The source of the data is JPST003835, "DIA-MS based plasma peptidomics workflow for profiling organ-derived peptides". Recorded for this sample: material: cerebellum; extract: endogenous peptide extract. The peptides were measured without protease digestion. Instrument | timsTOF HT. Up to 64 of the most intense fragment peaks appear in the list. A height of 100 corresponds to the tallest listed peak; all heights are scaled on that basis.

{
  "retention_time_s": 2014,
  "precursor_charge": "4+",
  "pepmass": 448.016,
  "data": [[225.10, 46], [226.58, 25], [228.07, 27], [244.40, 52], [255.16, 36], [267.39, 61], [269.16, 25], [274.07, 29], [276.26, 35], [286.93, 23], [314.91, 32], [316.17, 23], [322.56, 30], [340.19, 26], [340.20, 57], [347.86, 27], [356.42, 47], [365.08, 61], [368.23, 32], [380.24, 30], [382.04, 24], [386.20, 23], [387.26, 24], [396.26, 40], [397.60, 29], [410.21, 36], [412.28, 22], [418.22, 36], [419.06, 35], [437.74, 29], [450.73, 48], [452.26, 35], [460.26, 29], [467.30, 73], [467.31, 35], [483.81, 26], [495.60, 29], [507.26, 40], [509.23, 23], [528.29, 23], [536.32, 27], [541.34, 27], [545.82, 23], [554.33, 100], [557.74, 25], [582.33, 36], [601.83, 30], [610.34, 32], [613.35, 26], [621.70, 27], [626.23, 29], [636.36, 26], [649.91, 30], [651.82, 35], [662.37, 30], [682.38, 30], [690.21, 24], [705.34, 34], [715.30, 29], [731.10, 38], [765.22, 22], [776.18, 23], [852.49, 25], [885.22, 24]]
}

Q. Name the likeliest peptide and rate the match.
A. KIGPASQGLQKVLEALH
Match probability: 0.99
Lower-ranked matches: none found

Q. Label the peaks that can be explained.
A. 269.16 -> y2, 340.19 -> y3, 386.20 -> int(SQGL), 396.26 -> b4, 460.26 -> y8-H2O++, 467.30 -> b5, 536.32 -> b6-H2O, 545.82 -> b11-H2O++, 554.33 -> b6, 582.33 -> y5, 682.38 -> b7, 852.49 -> b9